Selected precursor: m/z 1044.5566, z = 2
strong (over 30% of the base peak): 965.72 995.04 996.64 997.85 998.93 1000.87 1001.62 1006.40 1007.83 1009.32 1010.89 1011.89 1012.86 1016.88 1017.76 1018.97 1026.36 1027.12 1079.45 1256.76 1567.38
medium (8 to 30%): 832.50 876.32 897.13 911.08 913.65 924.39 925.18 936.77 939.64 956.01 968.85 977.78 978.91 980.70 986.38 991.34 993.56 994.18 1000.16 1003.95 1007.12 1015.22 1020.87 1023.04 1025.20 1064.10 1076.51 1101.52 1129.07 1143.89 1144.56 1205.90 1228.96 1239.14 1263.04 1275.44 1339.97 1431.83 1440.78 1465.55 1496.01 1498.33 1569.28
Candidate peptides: {"LIGHTAPAAPAAPAAAGETTATK": "possible, 60%"}
Observed mass: 2087.099 Da
Annotated peaks:
ion	m/z
b9+ or y9-NH3+	832.50
b11+	1000.87
y11+	1017.76
y14+	1256.76
y17+	1496.01

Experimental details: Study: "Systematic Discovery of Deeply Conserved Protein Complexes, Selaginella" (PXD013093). The sample under study is from Selaginella moellendorffii. Sample conditions: run type: fraction series; material: green tissue; extract: native protein extract, size exclusion chromatography; fraction: SEC fraction 04. The protein sample was treated with trypsin for digestion. Recorded on Orbitrap Fusion Lumos. Fragment m/z values are accurate only to about 0.5.